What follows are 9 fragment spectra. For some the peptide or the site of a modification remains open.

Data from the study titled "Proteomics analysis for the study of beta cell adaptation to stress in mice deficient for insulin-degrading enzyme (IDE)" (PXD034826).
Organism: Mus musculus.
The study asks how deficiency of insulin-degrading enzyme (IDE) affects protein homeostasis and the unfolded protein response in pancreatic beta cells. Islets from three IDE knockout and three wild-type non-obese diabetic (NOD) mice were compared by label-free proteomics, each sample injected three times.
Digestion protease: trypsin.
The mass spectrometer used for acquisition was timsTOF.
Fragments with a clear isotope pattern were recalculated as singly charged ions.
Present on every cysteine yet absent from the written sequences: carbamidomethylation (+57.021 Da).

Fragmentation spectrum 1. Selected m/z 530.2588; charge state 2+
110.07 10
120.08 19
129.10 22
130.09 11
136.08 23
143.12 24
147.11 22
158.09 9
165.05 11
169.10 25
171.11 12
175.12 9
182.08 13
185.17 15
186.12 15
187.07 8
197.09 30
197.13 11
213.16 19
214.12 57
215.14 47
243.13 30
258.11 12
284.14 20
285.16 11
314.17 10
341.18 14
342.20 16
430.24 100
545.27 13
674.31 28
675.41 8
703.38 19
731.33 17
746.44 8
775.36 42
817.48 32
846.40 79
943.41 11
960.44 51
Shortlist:
#1 VNATEDPWK, high
Ions assigned: y3 = 430.24, y7 = 846.40, b2 = 214.12, y8 = 960.44, y6 = 775.36, b2-NH3 = 197.09, y5 = 674.31, y1-H2O = 129.10, y1 = 147.11, internal PW = 284.14, a2 = 186.12, y4 = 545.27, b3 = 285.16, y8-NH3 = 943.41, y1-NH3 = 130.09

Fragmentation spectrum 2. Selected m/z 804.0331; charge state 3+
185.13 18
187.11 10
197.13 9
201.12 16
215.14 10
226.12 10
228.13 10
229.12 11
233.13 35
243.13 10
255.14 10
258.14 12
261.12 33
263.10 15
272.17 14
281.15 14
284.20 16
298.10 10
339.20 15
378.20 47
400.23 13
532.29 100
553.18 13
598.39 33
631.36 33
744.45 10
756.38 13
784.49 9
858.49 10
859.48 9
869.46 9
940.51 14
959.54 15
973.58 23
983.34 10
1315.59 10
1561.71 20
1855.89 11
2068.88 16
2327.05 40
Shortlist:
#1 ALVLELCCNDESGEDVEVPYV, low
Ions assigned: y3 = 378.20, b2 = 185.13, b3 = 284.20, y2 = 281.15

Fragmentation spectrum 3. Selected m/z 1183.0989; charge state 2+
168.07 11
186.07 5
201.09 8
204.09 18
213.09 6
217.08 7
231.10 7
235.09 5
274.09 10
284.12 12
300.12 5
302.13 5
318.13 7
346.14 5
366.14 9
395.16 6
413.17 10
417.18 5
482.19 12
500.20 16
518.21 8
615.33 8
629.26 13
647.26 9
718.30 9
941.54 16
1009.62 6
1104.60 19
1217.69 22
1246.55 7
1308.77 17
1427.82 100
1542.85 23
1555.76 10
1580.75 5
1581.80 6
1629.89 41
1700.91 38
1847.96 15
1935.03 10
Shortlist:
#1 EATESFASDPILYRPVAVALDT, high
Ions assigned: y13 = 1427.82, y15 = 1629.89, y16 = 1700.91, y14 = 1542.85, y11 = 1217.69, y10 = 1104.60, b5-H2O = 500.20, y9 = 941.54, y17 = 1847.96, b3-H2O = 284.12, y18 = 1935.03, b4-H2O = 413.17, b7-H2O = 718.30, b6-H2O = 647.26, b2 = 201.09, b5 = 518.21, y2-H2O = 217.08, internal TE = 231.10, internal TES = 318.13, internal DP = 213.09, b14 = 1580.75, b3 = 302.13, internal SDP = 300.12, y2 = 235.09

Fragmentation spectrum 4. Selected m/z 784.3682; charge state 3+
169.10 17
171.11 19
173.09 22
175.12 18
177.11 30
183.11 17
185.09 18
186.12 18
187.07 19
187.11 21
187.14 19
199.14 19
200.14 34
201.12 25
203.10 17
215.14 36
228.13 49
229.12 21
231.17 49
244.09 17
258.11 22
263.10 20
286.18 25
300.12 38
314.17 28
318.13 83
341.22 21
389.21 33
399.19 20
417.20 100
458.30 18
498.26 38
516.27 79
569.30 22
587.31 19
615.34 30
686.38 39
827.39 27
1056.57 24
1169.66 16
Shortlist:
#1 TTDVVVAGEFDQGSDEENVQVL, fairly high
Ions assigned: b4 = 417.20, b3 = 318.13, b5 = 516.27, internal VQ = 228.13, y2 = 231.17, b7 = 686.38, b3-H2O = 300.12, b5-H2O = 498.26, internal VQ-CO = 200.14, a4 = 389.21, b6 = 615.34, internal DVV = 314.17, internal AGE = 258.11, y3-H2O = 341.22, b4-H2O = 399.19, internal FD = 263.10, internal GE = 187.07, internal VA = 171.11, internal VV = 199.14, y4 = 458.30, b2-H2O = 185.09, b2 = 203.10, internal DQ = 244.09

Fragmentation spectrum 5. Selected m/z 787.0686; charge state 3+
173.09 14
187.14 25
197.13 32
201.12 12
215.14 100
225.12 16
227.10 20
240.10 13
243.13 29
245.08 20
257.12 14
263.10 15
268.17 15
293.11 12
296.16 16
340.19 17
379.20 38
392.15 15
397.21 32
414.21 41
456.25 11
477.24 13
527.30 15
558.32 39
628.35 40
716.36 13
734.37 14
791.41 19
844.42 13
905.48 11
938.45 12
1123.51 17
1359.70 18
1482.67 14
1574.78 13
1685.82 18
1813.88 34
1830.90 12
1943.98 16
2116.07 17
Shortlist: unknown

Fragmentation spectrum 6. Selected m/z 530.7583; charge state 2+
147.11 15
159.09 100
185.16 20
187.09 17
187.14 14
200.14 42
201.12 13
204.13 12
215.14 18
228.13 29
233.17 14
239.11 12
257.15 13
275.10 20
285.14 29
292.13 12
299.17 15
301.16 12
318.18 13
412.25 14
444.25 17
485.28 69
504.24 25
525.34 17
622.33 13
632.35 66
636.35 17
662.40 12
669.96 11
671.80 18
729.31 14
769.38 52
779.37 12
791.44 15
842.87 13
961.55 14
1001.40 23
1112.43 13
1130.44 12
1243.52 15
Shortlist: no confident match

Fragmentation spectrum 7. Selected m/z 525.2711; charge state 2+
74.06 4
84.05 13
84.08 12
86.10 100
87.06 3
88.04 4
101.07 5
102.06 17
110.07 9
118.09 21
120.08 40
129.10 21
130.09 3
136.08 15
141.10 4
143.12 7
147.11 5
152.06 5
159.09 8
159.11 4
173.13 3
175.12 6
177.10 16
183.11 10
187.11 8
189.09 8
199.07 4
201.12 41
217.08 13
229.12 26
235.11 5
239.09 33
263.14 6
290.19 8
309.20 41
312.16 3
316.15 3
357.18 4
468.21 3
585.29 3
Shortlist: no reliable match

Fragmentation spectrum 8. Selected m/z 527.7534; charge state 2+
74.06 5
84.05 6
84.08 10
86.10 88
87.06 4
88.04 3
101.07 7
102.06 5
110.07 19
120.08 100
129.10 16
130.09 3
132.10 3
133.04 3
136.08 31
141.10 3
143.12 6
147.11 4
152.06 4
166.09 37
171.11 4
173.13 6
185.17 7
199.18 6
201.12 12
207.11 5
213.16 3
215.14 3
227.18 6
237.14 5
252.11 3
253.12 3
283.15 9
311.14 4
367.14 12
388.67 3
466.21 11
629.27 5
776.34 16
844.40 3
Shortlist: not identified

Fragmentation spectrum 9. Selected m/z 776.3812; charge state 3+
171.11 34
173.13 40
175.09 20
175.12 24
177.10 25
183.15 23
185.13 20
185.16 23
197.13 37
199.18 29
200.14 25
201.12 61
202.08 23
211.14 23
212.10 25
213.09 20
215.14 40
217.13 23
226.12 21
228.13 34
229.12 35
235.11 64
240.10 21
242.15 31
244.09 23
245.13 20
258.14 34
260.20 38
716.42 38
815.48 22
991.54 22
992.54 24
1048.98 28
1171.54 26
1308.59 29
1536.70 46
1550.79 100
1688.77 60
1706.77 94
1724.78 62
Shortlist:
#1 KWCANPDWIHIDSTPFAGLV, medium
Ions assigned: b14-H2O = 1706.77, b14 = 1724.78, b12 = 1536.70, internal AGL = 242.15, b10 = 1308.59, b18^2+ = 1048.98, b9 = 1171.54